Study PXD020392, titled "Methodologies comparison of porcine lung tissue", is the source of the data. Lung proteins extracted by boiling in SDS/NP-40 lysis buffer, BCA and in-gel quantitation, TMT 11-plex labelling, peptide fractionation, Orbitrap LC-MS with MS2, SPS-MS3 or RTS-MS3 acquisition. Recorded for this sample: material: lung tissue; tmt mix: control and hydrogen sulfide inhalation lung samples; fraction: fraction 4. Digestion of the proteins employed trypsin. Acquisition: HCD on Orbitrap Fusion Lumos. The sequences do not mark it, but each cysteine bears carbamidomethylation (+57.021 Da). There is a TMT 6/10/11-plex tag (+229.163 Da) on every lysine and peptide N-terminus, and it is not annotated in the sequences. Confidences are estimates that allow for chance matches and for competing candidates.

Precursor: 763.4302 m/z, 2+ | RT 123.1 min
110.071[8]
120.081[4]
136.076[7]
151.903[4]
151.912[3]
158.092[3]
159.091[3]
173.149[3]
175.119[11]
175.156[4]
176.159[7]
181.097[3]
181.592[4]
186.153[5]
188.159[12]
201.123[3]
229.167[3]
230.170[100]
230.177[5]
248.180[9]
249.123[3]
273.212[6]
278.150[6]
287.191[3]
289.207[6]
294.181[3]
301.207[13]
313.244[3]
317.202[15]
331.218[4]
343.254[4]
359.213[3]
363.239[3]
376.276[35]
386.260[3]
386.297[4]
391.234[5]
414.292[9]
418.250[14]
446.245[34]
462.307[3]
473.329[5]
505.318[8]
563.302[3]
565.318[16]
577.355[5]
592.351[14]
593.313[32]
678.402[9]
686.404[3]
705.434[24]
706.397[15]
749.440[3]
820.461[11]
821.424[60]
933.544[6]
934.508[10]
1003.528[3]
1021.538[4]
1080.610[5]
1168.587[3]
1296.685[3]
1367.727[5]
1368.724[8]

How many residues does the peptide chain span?
Peptide length = 9 residues.

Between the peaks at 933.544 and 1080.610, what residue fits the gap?
The interval measures 147.066 and matches phenylalanine (F), residue mass 147.068.

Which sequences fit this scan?
* SEFIDLSEK, 0.99

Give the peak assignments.
230.170 -> whole tag; 821.424 -> b5; 376.276 -> y1; 446.245 -> b2; 593.313 -> b3; 705.434 -> y4; 565.318 -> a3; 706.397 -> b4; 317.202 -> b1; 592.351 -> y3; 418.250 -> a2; 820.461 -> y5; 934.508 -> b6; 678.402 -> a4; 505.318 -> y2; 289.207 -> a1; 933.544 -> y6; 1080.610 -> y7; 120.081 -> imm(F); 1021.538 -> b7; 201.123 -> int LS; 1003.528 -> b7-H2O